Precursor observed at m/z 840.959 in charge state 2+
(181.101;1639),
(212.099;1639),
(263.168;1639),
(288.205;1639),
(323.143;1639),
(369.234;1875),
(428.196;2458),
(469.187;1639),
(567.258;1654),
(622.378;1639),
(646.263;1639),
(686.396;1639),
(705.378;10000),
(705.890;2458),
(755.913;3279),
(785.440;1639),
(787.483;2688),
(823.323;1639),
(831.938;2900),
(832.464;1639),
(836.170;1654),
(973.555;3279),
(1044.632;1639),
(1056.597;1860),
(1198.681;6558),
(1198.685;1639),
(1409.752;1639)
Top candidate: AVTPNPGAWTLIGDLR 0.90
PTMs: none; Molecular formula: C76H121N21O22; Intensity explained: 52%; Cleavages seen: 6 of 15; Precursor neutral mass: 1679.903 Da; Residues whose order the peaks leave open: A1-V2, P4-N5, P6-A8, T10-D14, L15-R16
Fragment assignments: {"y2": 288.205, "y7": 787.483, "y8": 973.555, "y11": 1198.681, "y13": 1409.752, "y13²⁺": 705.378, "y14²⁺": 755.913, "precursor-H2O²⁺": 831.938, "precursor-NH3²⁺": 832.464}

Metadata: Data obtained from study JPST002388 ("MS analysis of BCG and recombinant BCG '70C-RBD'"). Sample conditions: organism: Mycobacterium bovis BCG; medium: Sauton medium; extract: SDS-PAGE gel band, in-gel trypsin digest. Protein digestion was performed with trypsin. The instrument was TripleTOF 5600.